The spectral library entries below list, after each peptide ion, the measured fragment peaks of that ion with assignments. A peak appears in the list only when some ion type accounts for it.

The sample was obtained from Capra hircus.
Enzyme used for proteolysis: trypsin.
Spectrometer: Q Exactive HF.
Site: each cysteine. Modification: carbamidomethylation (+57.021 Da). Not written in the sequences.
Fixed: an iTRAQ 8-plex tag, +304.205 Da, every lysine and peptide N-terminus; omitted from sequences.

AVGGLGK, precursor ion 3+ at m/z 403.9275
226.16/0.05[y1++] 305.21/0.14[whole tag] 376.24/0.04[b1+] 451.31/0.16[y1+] 504.34/0.19[a3+] 508.34/0.90[y2+] 532.34/0.26[b3+] 561.36/0.05[a4+]
589.36/1.00[b4+] 621.42/0.07[y3+] 678.44/0.05[y4+]
Confidence: strong, 95%